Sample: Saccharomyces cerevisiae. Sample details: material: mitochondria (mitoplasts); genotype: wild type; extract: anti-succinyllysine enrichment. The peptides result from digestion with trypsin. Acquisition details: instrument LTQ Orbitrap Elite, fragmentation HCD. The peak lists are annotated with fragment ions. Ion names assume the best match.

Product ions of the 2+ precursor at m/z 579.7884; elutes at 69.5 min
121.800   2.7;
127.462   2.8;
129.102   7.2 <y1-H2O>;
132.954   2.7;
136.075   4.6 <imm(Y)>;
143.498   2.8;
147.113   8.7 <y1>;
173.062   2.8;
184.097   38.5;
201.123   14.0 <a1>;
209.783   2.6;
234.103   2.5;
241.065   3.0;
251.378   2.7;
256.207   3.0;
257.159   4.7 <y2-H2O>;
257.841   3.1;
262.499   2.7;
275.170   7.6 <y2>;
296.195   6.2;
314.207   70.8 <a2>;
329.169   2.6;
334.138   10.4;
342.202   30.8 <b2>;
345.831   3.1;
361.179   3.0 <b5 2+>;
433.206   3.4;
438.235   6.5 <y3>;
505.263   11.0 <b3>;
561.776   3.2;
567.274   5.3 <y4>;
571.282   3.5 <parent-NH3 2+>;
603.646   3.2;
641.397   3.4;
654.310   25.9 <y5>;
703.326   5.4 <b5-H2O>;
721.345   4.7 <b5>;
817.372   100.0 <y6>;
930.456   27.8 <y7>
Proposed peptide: K[Succinyl]LYSEYQK
Confidence: high
Modified residues: succinylation on K1
Calculated monoisotopic mass: 1157.5605 Da
Intensity explained: 76%
Bonds covered: 7 of 7
Protein match: ARS-binding factor 2, mitochondrial (ABF2, Q02486)
Protein positions: 98-105
Order taken from the database: none